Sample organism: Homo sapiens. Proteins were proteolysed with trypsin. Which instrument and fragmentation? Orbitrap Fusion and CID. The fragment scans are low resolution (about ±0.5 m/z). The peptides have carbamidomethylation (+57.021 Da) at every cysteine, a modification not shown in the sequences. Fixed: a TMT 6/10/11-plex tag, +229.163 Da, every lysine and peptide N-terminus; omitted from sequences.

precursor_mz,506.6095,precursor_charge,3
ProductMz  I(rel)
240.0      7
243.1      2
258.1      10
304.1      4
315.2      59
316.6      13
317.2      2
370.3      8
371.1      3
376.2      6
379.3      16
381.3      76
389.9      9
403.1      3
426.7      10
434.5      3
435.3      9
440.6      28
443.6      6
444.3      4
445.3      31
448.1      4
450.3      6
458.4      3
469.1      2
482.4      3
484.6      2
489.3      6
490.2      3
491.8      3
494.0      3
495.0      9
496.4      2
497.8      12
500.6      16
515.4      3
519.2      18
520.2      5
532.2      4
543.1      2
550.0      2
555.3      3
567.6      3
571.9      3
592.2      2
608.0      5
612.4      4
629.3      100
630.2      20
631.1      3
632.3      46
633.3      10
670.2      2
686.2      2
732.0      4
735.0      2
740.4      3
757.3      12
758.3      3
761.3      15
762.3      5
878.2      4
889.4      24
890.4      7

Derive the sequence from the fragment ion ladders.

With a charge of 3+, the precursor at m/z 506.6095 amounts to 1516.807 Da as a neutral molecule.

Reading the y ions from the C-terminus, with water plus a proton (19.018) as the start:
y2 304.1: +285.1 = maybe E + R, or V + W; order not shown
y3 403.1: +99.0 = V
y4 532.2: +129.1 = E
y5 629.3: +97.1 = P
y6 757.3: +128.0 = Q
Step from the last y ion to MH+: 760.5 = a gap, left open

With a proton (1.007) as the starting point, the b ladder from the N-terminus reads:
b2 448.1: +447.1 = maybe A + F, or A + M(+15.99), or M + S, after taking off the terminal +229.16; order not shown
b3 519.2: +71.1 = A
b4 632.3: +113.1 = L/I
b5 761.3: +129.0 = E
b6 889.4: +128.1 = Q

These steps get as far as {447.1}ALEQPEV{285.1}, leaving the gaps open. L stands for leucine or isoleucine, which have the same mass.

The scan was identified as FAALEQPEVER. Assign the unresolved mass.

- [+229.1629]-FA: calculated 447.268, observed 447.1
- ER: calculated 285.144, observed 285.1
Total: 1516.809 Da calculated, 1516.807 Da from the precursor.

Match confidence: very high
Ions assigned:
  629.3 y(5)
  381.3 b(5)(2+)
  315.2 y(5)(2+)
  632.3 b(4)
  445.3 b(6)(2+)
  889.4 b(6)
  630.2 y(5)+i
  519.2 b(3)
  379.3 y(6)(2+)
  761.3 b(5)
  757.3 y(6)
  633.3 b(4)+i
  370.3 y(6)-18(2+)
  890.4 b(6)+i
  520.2 b(3)+i
  762.3 b(5)+i
  532.2 y(4)
  304.1 y(2)
  448.1 b(2)
  758.3 y(6)+i
  403.1 y(3)